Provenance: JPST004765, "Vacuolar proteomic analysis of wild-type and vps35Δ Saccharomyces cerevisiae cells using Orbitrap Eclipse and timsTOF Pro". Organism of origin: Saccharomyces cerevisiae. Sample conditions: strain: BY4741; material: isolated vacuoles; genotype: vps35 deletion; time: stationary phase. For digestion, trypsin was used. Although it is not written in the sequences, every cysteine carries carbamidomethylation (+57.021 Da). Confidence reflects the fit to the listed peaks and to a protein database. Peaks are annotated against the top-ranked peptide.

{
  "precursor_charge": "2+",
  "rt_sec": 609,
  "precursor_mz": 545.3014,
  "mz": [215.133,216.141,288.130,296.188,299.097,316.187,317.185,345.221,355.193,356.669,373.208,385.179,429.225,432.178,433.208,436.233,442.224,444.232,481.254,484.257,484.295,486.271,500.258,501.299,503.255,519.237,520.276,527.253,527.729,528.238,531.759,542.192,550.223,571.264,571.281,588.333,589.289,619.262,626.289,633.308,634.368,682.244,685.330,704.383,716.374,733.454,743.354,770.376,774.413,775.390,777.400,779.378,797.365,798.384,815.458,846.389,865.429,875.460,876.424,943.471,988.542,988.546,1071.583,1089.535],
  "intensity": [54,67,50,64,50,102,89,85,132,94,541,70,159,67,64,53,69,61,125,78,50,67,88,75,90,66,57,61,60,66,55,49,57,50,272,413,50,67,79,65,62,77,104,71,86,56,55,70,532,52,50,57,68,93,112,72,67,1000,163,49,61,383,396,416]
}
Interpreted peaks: 373.21 y3 | 501.30 y4 | 588.33 y5 | 774.41 y6 | 875.46 y7 | 988.55 y8 | 316.19 b3 | 589.29 b5 | 943.47 b8 | 355.19 y3-H2O | 429.23 y7-H2O^2 | 486.27 y8-NH3^2 | 484.26 b4-H2O | 571.28 b5-H2O | 288.13 internal TW | 442.22 internal SKPE | 503.26 internal TWSK
Sequences that fit:
#1 TLTWSKPEK, confident
Modifications: none
Calculated monoisotopic mass: 1088.5866 Da
Precursor mass error: +1.5 ppm
Backbone bonds with an ion: 7 of 8
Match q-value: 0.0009
Protein: Alpha-mannosidase (AMS1, P22855)
Residues whose order the peaks leave open: P7-E8